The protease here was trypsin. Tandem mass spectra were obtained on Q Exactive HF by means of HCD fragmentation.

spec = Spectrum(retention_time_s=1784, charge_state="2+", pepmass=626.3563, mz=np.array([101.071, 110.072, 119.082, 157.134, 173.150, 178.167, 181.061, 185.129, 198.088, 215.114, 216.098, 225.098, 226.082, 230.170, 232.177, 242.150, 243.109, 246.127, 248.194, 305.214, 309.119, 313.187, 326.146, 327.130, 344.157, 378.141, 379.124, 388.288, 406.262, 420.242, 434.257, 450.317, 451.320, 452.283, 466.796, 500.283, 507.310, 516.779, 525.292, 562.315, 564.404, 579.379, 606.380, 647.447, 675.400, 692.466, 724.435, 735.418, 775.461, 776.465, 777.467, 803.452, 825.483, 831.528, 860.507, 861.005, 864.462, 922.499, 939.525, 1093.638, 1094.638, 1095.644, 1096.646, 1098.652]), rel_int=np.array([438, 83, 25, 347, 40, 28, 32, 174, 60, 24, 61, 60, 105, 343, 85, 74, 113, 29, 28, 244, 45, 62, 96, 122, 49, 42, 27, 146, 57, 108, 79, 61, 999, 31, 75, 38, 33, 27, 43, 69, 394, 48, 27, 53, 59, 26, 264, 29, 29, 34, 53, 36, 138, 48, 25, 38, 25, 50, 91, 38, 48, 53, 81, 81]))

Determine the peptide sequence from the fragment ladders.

The precursor's neutral mass is 1250.698 Da, given m/z 626.3563 and charge 2+.

y ladder from the C-terminus, baseline water + proton = 19.018:
y1 451.320: +432.302 = K(+304.21)
y2 564.404: +113.084 = L/I
y3 724.435: +160.031 = C(+57.02)
y4 825.483: +101.048 = T
y5 939.525: +114.042 = N
From the end of the y ladder to the whole peptide (MH+): 312.18 = residues left unassigned

With a proton (1.007) as the starting point, the b ladder from the N-terminus reads:
b2 185.129: +184.122 = a mass that would fit A + L/I
b3 313.187: +128.058 = Q

Together the steps give (184.122 Da)QNTC(cam)LK(tmtpro), with each open stretch written as its mass. Mass does not tell L from I, so L stands for either.

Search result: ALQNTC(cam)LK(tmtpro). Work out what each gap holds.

AL weighs 184.121, for the gap of 184.122.
Calculated mass 1250.698 Da; observed 1250.698 Da.

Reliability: 99%
Fragment annotation:
  451.320 y1
  564.404 y2
  724.435 y3
  825.483 y4
  939.525 y5
  185.129 b2
  313.187 b3
  922.499 y5-NH3
  525.292 y6-H2O++
  157.134 a2
  198.088 int. NT-H2O
  215.114 int. QN-CO
  216.098 int. NT
  242.150 int. LQ
  243.109 int. QN
  326.146 int. QNT-H2O
  344.157 int. QNT
  101.071 immonium Q
  305.214 tag ion